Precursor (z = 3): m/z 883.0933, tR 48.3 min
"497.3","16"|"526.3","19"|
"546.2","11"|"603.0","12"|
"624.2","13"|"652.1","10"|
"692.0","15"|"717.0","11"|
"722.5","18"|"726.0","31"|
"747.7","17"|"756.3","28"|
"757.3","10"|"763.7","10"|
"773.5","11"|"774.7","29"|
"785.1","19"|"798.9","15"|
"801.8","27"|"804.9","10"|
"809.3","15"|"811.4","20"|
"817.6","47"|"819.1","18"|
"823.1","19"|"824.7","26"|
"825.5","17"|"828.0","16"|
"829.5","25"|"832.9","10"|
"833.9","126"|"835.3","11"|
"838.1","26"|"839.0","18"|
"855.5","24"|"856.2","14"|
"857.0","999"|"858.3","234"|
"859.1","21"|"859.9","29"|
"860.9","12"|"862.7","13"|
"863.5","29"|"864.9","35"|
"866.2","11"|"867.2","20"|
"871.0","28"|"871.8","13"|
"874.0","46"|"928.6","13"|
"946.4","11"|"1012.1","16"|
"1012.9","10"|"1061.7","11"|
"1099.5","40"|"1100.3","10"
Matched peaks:
1099.5	y11
726.0	b13-H3PO4²⁺
756.3	y8
855.5	y9
757.3	y8+i
1100.3	y11+i
Peptide: (tmt)-RAS(ph)PAPSDSSPGEPFVGGPVSSPR (prob. 70%) or (tmt)-RASPAPS(ph)DSSPGEPFVGGPVSSPR (prob. 15%)
The fragments leave the site open.
Neutral mass: 2646.258 Da

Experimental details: The sample was taken from Homo sapiens. Digestion protease: trypsin. The instrument in this experiment was Orbitrap Fusion Lumos; ions were fragmented by CID. The fragment scans are low resolution (about ±0.5 m/z).